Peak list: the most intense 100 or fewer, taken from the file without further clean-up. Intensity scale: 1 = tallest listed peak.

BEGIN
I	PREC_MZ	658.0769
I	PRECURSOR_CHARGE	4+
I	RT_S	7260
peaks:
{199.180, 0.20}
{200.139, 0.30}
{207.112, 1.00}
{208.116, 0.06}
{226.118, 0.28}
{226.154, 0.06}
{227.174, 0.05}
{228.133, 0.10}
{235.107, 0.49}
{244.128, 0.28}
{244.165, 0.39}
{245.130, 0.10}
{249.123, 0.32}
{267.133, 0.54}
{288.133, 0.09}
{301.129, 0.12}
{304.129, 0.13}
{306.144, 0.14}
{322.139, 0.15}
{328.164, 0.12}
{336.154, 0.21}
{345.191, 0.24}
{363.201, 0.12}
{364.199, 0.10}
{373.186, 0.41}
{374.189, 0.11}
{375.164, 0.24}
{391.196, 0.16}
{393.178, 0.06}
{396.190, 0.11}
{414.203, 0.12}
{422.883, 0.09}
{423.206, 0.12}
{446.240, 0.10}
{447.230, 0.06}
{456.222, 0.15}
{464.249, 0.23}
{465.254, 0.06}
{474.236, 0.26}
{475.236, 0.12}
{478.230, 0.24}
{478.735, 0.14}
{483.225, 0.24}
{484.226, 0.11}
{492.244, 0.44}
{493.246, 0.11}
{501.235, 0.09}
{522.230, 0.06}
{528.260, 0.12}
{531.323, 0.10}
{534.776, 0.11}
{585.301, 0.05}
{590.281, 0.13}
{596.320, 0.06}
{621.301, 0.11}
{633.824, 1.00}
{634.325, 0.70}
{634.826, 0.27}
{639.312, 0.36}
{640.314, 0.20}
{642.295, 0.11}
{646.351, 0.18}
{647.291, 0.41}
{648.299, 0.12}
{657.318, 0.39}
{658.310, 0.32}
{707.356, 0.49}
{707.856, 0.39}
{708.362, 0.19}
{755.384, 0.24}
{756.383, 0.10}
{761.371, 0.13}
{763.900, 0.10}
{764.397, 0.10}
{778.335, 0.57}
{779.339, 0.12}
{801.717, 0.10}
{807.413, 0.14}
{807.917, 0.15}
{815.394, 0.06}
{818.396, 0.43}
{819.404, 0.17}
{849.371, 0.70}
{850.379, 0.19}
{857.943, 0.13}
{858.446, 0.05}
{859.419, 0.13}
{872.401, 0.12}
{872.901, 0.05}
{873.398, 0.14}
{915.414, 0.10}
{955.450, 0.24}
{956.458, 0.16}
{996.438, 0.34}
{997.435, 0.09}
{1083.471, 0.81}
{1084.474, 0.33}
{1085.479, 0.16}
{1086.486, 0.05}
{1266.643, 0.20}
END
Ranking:
  NLYHNLC[Carbamidomethyl]TSLFPTIHGN[Deamidated]DEVKR | very high, 99%
Elemental formula: C115H177N33O36S | Calculated monoisotopic mass: 2628.2755 Da | Mass error: +1.1 ppm | Intensity explained: 37% | Bond coverage: 17 of 21 | Protein's organism: Homo sapiens | Residues whose order the peaks leave open: N1-L2, E19-R22
Marked peaks:
- 531.323: y4+
- 646.351: y5+ +D
- 761.371: y6+ +N[Deamidated]
- 818.396: y7+ +G
- 955.450: y8+ +H
- 478.230: y8++
- 534.776: y9++ +I
- 585.301: y10++ +T
- 1266.643: y11+ +P
- 633.824: y11++
- 422.883: y11+++
- 707.356: y12++ +F
- 763.900: y13++ +L
- 807.413: y14++ +S
- 857.943: y15++ +T
- 228.133: b2+ +NL
- 391.196: b3+ +Y
- 528.260: b4+ +H
- 642.295: b5+ +N
- 755.384: b6+ +L
- 915.414: b7+ +C[Carbamidomethyl]
- 373.186: b3-H2O+
- 200.139: a2+
- 363.201: a3+
- 621.301: PTIHGN[Deamidated] internal
- 374.189: b3-H2O+ iso1
- 478.735: y8++ iso1
- 634.325: y11++ iso1
- 634.826: y11++ iso2
- 707.856: y12++ iso1
- 708.362: y12++ iso2
- 756.383: b6+ iso1
- 764.397: y13++ iso1
- 807.917: y14++ iso1
- 819.404: y7+ iso1
- 858.446: y15++ iso1
- 956.458: y8+ iso1

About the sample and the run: The sample was obtained from Homo sapiens. Recorded for this sample: strain: K562; treatment: none (nuclear proteome); extract: nuclear extract, FASP digest; method: label-free, SAX fractionation; fraction: SAX pH 5. Digestion: trypsin. The fragmentation method was HCD.